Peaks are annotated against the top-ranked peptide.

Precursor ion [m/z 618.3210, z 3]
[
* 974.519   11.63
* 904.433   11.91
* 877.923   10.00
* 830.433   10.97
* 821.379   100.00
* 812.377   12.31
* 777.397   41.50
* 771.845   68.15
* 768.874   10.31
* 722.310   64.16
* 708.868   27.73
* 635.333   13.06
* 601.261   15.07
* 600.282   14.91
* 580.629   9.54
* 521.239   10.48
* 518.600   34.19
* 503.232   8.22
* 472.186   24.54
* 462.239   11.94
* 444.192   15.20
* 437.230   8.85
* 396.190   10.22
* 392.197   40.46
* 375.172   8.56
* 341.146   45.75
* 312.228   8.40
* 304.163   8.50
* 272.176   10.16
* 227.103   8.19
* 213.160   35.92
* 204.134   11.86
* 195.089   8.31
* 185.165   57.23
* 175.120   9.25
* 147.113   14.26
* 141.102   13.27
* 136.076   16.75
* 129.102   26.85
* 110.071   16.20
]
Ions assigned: 147.113 (y1), 204.134 (y2), 635.333 (y11++), 708.868 (y12++), 777.397 (y13++), 518.600 (y13+++), 580.629 (y14+++), 437.230 (b3), 768.874 (b12++), 129.102 (y1-H2O), 272.176 (a2), 110.071 (H immonium)
Interpretation: IWHFSHIRENSEIGK, probability 0.90
PTMs: none | Formula: C84H125N25O23 | Monoisotopic mass: 1851.9380 Da | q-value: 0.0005 | Neutral mass: 1851.941 Da

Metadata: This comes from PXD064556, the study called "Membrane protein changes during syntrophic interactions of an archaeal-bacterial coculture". Species listed for the study: Nitratidesulfovibrio vulgaris str. Hildenborough and Methanococcus maripaludis S2. Experimental condition: treatment: monoculture; material: whole cells; medium: CCMA medium, anaerobic, 37 °C; time: stationary phase. Enzyme used for proteolysis: trypsin. Precursors were fragmented using HCD; instrument: Orbitrap Exploris 480.